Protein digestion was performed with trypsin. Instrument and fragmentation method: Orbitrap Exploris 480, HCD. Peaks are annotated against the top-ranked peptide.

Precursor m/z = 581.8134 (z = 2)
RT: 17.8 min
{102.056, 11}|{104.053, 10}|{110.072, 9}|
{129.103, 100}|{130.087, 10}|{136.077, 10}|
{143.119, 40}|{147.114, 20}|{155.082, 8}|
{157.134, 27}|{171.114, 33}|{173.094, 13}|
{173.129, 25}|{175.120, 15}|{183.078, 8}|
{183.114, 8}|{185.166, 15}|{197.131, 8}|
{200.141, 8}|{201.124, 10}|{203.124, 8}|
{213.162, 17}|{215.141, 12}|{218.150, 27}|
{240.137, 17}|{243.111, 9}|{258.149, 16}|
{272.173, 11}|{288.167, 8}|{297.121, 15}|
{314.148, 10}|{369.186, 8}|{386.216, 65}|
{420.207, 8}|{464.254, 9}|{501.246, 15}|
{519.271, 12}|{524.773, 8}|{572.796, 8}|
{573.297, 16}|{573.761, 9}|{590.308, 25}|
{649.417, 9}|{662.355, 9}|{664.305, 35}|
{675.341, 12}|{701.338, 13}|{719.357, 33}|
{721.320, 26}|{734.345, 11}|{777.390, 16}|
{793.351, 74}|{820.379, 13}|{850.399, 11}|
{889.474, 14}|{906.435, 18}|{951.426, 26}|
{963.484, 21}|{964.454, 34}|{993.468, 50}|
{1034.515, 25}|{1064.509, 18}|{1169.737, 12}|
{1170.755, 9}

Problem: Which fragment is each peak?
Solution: 147.11 -> y1 +K | 218.15 -> y2 +A | 777.39 -> y7 | 963.48 -> y8 +W | 1034.52 -> y9 +A | 200.14 -> b2 +KA | 386.22 -> b3 +W | 501.25 -> b4 +N[Deamidated] | 129.10 -> y1-H2O | 130.09 -> y1-NH3 | 201.12 -> y2-NH3 | 183.11 -> b2-NH3 | 369.19 -> b3-NH3 | 572.80 -> prec-H2O(2+) | 573.30 -> prec-NH3(2+) | 102.06 -> E immonium

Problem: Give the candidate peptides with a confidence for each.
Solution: KAWN[Deamidated]TTLEAK
Probability correct: 0.98

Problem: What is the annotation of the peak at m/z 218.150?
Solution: Peak m/z 218.150 -> y2: the last 2 residues (AK), charge 1+.